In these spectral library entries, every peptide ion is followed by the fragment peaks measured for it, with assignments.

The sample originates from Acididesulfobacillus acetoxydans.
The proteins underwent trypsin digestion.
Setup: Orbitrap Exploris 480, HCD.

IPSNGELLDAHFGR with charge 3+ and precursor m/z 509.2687
1315.647 | 5 y12
1228.603 | 4
1114.568 | 13 y10
1057.544 | 6 y9
939.485 | 4 b9
928.504 | 28 y8
826.400 | 9
815.420 | 37 y7
789.433 | 30
711.370 | 8 b7
706.854 | 25 y13²⁺
702.336 | 53 y6
698.346 | 5 y13-NH3²⁺
676.348 | 73
658.327 | 39 y12²⁺
649.813 | 9 y12-NH3²⁺
649.326 | 7 y12-H2O²⁺
614.811 | 20 y11²⁺
606.302 | 6 y11-NH3²⁺
598.286 | 15 b6
597.294 | 5
587.308 | 32 y5
581.263 | 4 b6-NH3
577.279 | 54
570.292 | 4 a6
557.789 | 19 y10²⁺
529.278 | 4 y9²⁺
516.270 | 23 y4
485.202 | 11 internal PSNGE
471.571 | 100 y13³⁺
466.228 | 4
465.900 | 14
465.569 | 7
464.756 | 12 y8²⁺
462.252 | 28
408.214 | 9 y7²⁺
388.148 | 5 internal SNGE
379.211 | 31 y3
371.121 | 5
363.183 | 9
351.672 | 9 y6²⁺
341.221 | 10
313.225 | 10
301.115 | 7 internal NGE
300.157 | 5 internal GEL
299.138 | 5 internal PSN
294.158 | 25 y5²⁺
281.128 | 5 internal PSN-H2O
259.106 | 4 internal SNG
258.639 | 19 y4²⁺
232.142 | 12 y2
228.136 | 43
213.162 | 4
211.145 | 7 b2
202.083 | 6 internal SN
200.141 | 4
199.183 | 4
185.166 | 6
185.093 | 13 internal PS
183.150 | 10 a2
175.120 | 7 y1
172.073 | 4 internal NG
157.098 | 13 internal PS-CO
110.072 | 12 Imm-H
ID confidence: 99%

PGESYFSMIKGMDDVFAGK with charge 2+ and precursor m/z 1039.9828
1545.758 | 50 y14
1443.637 | 25 b13
1398.704 | 63 y13
1311.665 | 47 y12
1181.639 | 20
1180.620 | 44 y11
1150.667 | 18
1141.571 | 19
1140.543 | 22 b10
1124.513 | 17
1067.529 | 77 y10
1030.986 | 28 precursor-H2O²⁺
1013.446 | 22
1012.460 | 62 b9
994.466 | 18
983.022 | 15
939.430 | 100 y9
899.361 | 28 b8
898.423 | 22 y16²⁺
889.423 | 17 y16-H2O²⁺
882.407 | 25 y8
881.343 | 22
815.372 | 21
780.331 | 15
779.839 | 18 b14²⁺
751.355 | 20
681.295 | 31 b6
663.279 | 15 b6-H2O
660.835 | 14
653.294 | 21 a6
646.289 | 20
636.337 | 31 y6
614.408 | 14
576.332 | 20
534.225 | 22 b5
521.310 | 37 y5
516.211 | 35 b5-H2O
506.223 | 25
471.238 | 20
422.243 | 64 y4
372.169 | 40
371.159 | 33 b4
353.147 | 17 b4-H2O
284.126 | 51 b3
275.173 | 86 y3
225.100 | 32
204.136 | 41 y2
191.974 | 14
155.083 | 20 b2
147.114 | 30 y1
135.320 | 14
129.103 | 16 y1-H2O
115.558 | 19
115.549 | 16
ID confidence: 99%

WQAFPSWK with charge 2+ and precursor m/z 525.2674
1077.611 | 7
1076.616 | 6
948.583 | 9
947.572 | 8
864.440 | 7
863.447 | 17 y7
846.625 | 3
846.419 | 58 y7-NH3
845.440 | 4 y7-H2O
791.483 | 8
735.386 | 53 y6
664.350 | 17 y5
646.348 | 3
631.375 | 8
630.878 | 3
606.401 | 4
574.828 | 7
574.330 | 4
517.280 | 77 y4
508.240 | 10
499.272 | 6 y4-H2O
494.243 | 4
459.331 | 4
443.714 | 3
423.220 | 6 y7-H2O²⁺
420.227 | 7 y3
386.184 | 6 b3
371.176 | 5 internal PSW
353.164 | 6 internal PSW-H2O
352.133 | 3
346.246 | 6
333.195 | 16 y2
315.145 | 16 b2
298.214 | 3
298.120 | 23 b2-NH3
287.151 | 4 a2
270.125 | 4
227.177 | 10
225.103 | 3
215.119 | 5
213.162 | 4
204.114 | 19
200.144 | 3
199.181 | 15
199.146 | 16
187.088 | 7
185.166 | 4
185.129 | 7
185.093 | 4 internal PS
173.094 | 4
171.150 | 31
170.061 | 86
159.110 | 3
159.092 | 100 Imm-W
157.134 | 6
157.098 | 4 internal PS-CO
147.113 | 12 y1
136.077 | 4
132.082 | 18
130.086 | 6 y1-NH3
130.066 | 11
129.103 | 15 y1-H2O
120.081 | 10 Imm-F
110.072 | 4
ID confidence: 99%

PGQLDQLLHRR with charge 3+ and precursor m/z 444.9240
1269.640 | 1
920.508 | 2 y7-NH3
677.423 | 2 y5-NH3
618.546 | 2
618.355 | 100 y10²⁺
618.258 | 2
609.843 | 18 y10-NH3²⁺
600.838 | 5
589.845 | 16 y9²⁺
588.836 | 2
588.333 | 2
581.330 | 6 y9-NH3²⁺
580.842 | 3 y9-H2O²⁺
573.327 | 1
572.814 | 2
572.346 | 1
564.339 | 2 y4-NH3
525.816 | 14 y8²⁺
520.951 | 2
517.301 | 2 y8-NH3²⁺
469.273 | 7 y7²⁺
468.283 | 2 y3
461.259 | 2
460.768 | 2
460.258 | 1
451.254 | 2 y3-NH3
439.250 | 4 precursor-NH3³⁺
411.759 | 19 y6²⁺
403.245 | 6 y6-NH3²⁺
402.752 | 1
394.241 | 2
347.730 | 2 y5²⁺
283.143 | 4 b3
255.145 | 1 a3
186.089 | 4 internal GQ
175.120 | 9 y1
155.082 | 6 b2
147.114 | 1
129.103 | 3
127.087 | 6 a2
119.931 | 1
101.072 | 4 Imm-Q
ID confidence: 99%